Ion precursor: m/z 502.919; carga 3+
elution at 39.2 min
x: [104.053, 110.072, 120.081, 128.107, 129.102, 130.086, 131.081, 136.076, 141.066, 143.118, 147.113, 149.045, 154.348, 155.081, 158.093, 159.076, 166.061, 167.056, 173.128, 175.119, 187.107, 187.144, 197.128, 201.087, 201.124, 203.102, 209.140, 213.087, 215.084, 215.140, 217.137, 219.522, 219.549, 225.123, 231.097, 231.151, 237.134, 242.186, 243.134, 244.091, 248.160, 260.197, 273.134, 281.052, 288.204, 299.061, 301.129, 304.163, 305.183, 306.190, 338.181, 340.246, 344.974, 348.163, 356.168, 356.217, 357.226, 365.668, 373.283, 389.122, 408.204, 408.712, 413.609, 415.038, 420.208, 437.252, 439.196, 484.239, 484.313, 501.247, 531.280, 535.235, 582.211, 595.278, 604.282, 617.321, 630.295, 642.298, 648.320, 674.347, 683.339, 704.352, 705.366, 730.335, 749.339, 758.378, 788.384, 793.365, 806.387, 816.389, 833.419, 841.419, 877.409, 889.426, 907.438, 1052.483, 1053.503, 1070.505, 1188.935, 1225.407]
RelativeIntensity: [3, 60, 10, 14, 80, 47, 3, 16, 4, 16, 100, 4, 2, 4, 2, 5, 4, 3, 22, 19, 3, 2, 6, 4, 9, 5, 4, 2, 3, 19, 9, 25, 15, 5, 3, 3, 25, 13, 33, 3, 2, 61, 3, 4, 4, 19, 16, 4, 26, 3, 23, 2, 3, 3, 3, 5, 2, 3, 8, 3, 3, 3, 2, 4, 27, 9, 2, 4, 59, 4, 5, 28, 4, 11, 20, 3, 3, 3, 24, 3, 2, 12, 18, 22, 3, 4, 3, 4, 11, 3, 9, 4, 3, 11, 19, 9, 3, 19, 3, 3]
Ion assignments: 147.113 -> y1, 129.102 -> y1-18, 110.072 -> imm(H), 130.086 -> y1-17, 535.235 -> y5, 420.208 -> y4, 305.183 -> y3, 237.134 -> internal-VH, 648.320 -> y6, 338.181 -> internal-TVH, 173.128 -> a2, 604.282 -> y11(2+), 215.140 -> internal-TL, 1070.505 -> y10, 907.438 -> y9, 301.129 -> internal-HY, 136.076 -> imm(Y), 806.387 -> y8, 595.278 -> y11-18(2+), 889.426 -> y9-18, 437.252 -> b4, 1052.483 -> y10-18, 201.124 -> b2, 197.128 -> internal-TL-18, 159.076 -> internal-TG, 841.419 -> b8-18, 209.140 -> internal-VH-28, 141.066 -> internal-TG-18, 758.378 -> b7, 501.247 -> internal-TVHY, 630.295 -> b12(2+), 788.384 -> y8-18, 273.134 -> internal-HY-28, 131.081 -> internal-TG-28, 248.160 -> y2, 187.144 -> internal-TL-28
Top candidate: VTVHYTGTLDDGTK
Assignment confidence: firm, 99%
Mods: none
Monoisotopic mass: 1505.7362 Da
Matched intensity: 57%
Backbone bonds with an ion: 12 of 13
Measured neutral mass: 1505.735 Da
Order not shown by the fragments: V1-T2

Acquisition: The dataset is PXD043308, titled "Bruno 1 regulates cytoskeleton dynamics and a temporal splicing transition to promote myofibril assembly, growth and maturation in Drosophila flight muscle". Source organism: Drosophila melanogaster. Dissected flight muscle (30 flies per sample) processed with iST kit (trypsin); peptides separated on 25 cm C18 nanoLC column, 100 min gradient; Q Exactive HF, data-dependent top-10 acquisition, label-free. The sample: material: flight muscle. The proteins had been digested by trypsin. Setup: Q Exactive HF, HCD.